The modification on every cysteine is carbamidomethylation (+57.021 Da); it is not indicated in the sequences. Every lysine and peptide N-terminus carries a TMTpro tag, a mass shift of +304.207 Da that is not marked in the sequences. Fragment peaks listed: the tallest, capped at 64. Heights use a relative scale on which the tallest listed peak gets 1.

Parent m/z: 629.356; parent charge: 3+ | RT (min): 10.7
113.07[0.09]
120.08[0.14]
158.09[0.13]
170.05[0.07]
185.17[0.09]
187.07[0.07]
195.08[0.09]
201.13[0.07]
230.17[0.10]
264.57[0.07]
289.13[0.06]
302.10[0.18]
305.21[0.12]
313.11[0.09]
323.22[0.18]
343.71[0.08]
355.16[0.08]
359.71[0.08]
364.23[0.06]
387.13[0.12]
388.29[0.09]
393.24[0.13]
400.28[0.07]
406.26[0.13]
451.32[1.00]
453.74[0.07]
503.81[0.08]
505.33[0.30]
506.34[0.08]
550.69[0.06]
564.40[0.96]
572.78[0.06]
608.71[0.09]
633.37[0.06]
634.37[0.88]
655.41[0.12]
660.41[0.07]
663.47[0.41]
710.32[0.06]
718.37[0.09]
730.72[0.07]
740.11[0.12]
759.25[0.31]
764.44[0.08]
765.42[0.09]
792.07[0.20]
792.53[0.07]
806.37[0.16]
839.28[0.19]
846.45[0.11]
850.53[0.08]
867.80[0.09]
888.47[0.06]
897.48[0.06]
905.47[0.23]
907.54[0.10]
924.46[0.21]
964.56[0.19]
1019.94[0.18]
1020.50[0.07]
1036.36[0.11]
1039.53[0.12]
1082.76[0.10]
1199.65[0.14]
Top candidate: TVEMR[+0.9840]DGEVIK [90%]
Modified residues: citrullination on R5
Bond coverage: 8 of 10
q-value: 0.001
Source protein: Glial fibrillary acidic protein (GFAP, P14136)
Location: 412-422
Precursor neutral mass: 1885.046 Da
Order not shown by the fragments: D6-E8
Assignments:
int(GE) 187.07
int(MR[+0.9840]) 289.13
int(DGE) 302.10
whole tag 305.21
b1+ 406.26
y1+ 451.32
b2+ 505.33
y2+ 564.40
b3+ 634.37
y3+ 663.47
b10++ 718.37
b4+ 765.42
b5-NH3+ 905.47
y6+ 964.56
b6-NH3+ 1020.50

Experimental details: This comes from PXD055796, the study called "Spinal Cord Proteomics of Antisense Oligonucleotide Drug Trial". The analysed material came from Homo sapiens. Sample conditions: run type: fraction series; material: spinal cord tissue; extract: high-pH reversed-phase peptide fraction; fraction: 60. Digestion: trypsin. Note that the data were acquired on Orbitrap Astral with HCD fragmentation.